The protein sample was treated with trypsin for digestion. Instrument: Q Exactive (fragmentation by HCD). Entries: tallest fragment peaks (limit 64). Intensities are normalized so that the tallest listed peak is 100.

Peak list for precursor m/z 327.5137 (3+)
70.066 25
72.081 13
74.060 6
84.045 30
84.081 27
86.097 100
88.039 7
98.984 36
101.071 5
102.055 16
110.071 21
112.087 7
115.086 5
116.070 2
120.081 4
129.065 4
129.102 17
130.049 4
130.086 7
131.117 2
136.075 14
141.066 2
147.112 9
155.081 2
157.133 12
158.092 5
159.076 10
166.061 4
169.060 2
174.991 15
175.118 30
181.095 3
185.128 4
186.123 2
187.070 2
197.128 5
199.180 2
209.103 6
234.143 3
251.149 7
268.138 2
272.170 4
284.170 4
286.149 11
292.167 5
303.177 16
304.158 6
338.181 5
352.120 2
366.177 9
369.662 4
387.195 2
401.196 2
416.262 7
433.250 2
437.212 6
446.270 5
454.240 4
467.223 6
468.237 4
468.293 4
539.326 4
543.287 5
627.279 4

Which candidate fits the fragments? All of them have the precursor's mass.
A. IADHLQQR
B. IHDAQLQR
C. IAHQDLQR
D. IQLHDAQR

IHDAQLQR (B).

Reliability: almost certain, 99%
Identified fragments: 84.045 is imm Q-NH3 | 86.097 is imm L/I | 88.039 is imm D | 101.071 is imm Q | 110.071 is imm H | 112.087 is imm R-NH3 | 158.092 is y1-NH3 | 175.118 is y1 | 251.149 is b2 | 286.149 is y2-NH3 | 303.177 is y2 | 338.181 is a3 | 366.177 is b3 | 416.262 is y3 | 437.212 is b4